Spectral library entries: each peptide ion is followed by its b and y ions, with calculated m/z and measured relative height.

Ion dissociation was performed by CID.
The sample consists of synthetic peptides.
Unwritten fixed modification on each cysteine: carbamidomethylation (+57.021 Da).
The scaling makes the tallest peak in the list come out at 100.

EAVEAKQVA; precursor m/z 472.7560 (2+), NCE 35
189.123	6	y2
201.087	12	b2
223.142	1	y4^2
300.155	9	b3
314.669	2	b6^2
317.182	3	y3
323.182	2	y6^2
372.716	11	y7^2
378.698	10	b7^2
408.235	4	y8^2
428.232	100	b8^2
429.198	8	b4
445.277	26	y4
500.235	6	b5
516.314	13	y5
628.330	4	b6
645.357	20	y6
744.425	5	y7
756.389	12	b7
855.457	3	b8

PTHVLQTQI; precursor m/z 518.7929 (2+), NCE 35
199.108	1	b2
260.160	8	y2
336.167	5	b3
338.692	6	b6^2
361.208	52	y3
389.216	9	b7^2
419.743	3	y7^2
435.235	52	b4
453.246	80	b8^2
470.267	8	y8^2
489.267	45	y4
548.319	37	b5
602.351	20	y5
676.378	100	b6
701.419	5	y6
777.425	23	b7
838.478	1	y7
905.484	12	b8

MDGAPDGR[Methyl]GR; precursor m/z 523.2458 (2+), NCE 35
175.119	1	y1
304.096	3	b3
336.183	6	y6^2
371.701	1	y7^2
375.133	4	b4
400.212	100	y8^2
457.726	1	y9^2
459.279	15	y4
472.186	1	b5
587.213	4	b6
671.358	1	y6
814.351	1	b8

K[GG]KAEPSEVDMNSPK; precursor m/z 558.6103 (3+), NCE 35
244.166	4	y2
331.198	6	y3
334.690	4	b5^2
346.158	2	y6^2
371.240	2	b2
378.206	17	b6^2
395.692	20	y7^2
442.727	78	b7^2
445.241	11	y4
460.213	3	y8^2
492.261	100	b8^2
503.729	1	y9^2
549.775	17	b9^2
571.320	17	b4
576.281	24	y5
615.295	8	b10^2
668.373	2	b5
672.317	12	b11^2
691.308	91	y6
716.343	12	y13^2
755.405	10	b6
764.359	2	b13^2
790.376	39	y7
884.447	20	b7
919.419	9	y8
983.516	1	b8
1006.451	2	y9

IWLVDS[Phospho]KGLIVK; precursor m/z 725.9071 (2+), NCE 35
246.181	8	y2
300.171	47	b2
329.237	4	y6^2
359.265	19	y3
413.255	38	b3
461.725	6	b7^2
470.249	12	y8^2
472.349	4	y4
490.236	5	b8^2
512.323	14	b4
519.783	18	y9^2
529.371	14	y5
546.778	4	b9^2
576.325	50	y10^2
603.320	23	b10^2
627.350	51	b5
657.466	32	y6
669.365	100	y11^2
794.348	5	b6
824.464	28	y7
939.491	28	y8
979.465	10	b8
1038.559	36	y9
1092.549	21	b9
1151.644	30	y10
1205.633	15	b10
1304.701	16	b11

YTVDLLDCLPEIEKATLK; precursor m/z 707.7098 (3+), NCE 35
265.118	6	b2
479.214	3	b4
514.803	5	y9^2
560.377	1	y5
571.345	3	y10^2
592.298	3	b5
651.360	9	y11^2
689.419	3	y6
765.416	36	y13^2
802.503	2	y7
821.958	19	y14^2
879.471	52	y15^2
880.942	21	b15^2
929.006	100	y16^2
979.529	16	y17^2
980.439	5	b8
1028.599	7	y9

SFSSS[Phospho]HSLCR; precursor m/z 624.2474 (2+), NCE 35
235.108	19	b2
322.140	12	b3
335.150	21	y2
336.666	16	y5^2
357.118	6	b6^2
400.634	4	b7^2
409.172	1	b4
420.165	3	y6^2
448.234	14	y3
457.176	1	b8^2
463.681	5	y7^2
507.197	100	y8^2
535.266	26	y4
537.192	20	b9^2
580.731	27	y9^2
672.325	24	y5
713.229	5	b6
800.261	5	b7
839.323	8	y6
913.345	4	b8
926.355	7	y7
1013.387	15	y8
1073.376	15	b9

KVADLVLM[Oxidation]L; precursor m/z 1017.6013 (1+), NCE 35
299.208	2	b3
392.221	9	y3
414.235	11	b4
491.290	2	y4
527.319	14	b5
604.374	9	y5
626.387	71	b6
719.401	2	y6
739.471	100	b7
790.438	3	y7
886.507	59	b8
889.506	1	y8